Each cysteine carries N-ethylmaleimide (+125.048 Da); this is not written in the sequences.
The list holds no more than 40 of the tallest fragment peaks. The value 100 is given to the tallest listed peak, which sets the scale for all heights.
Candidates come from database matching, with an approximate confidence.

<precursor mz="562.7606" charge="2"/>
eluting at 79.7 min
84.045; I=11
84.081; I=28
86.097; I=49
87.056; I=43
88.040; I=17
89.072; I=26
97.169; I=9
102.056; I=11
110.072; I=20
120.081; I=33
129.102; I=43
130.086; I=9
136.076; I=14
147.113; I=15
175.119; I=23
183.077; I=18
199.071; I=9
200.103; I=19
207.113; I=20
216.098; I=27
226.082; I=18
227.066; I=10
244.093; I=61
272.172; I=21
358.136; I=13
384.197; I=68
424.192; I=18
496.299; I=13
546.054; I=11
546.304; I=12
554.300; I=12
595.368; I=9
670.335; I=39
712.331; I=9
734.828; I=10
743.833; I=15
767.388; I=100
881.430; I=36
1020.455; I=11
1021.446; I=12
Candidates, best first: {"NENPPLCGR": "99%"}
PTMs: only the fixed ones
Calculated monoisotopic mass: 1123.5080 Da
Intensity explained: 54%
Backbone bonds with an ion: 4 of 8
Protein's organism: Drosophila melanogaster
Peak annotations: 84.05 is imm. E-H2O, 86.10 is imm. L/I, 87.06 is a1, 102.06 is imm. E, 175.12 is y1, 216.10 is a2, 226.08 is b2-H2O, 227.07 is b2-NH3, 244.09 is b2, 358.14 is b3, 384.20 is y6 2+, 670.34 is y5, 767.39 is y6, 881.43 is y7

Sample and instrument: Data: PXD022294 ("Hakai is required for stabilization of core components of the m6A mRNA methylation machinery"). Origin (species): Drosophila melanogaster. Sample details: strain: S2R+; material: cells; genotype: control knockdown (lacZ dsRNA). The sample was digested using trypsin. The measurements used Q Exactive Plus as the mass spectrometer and HCD for fragmentation.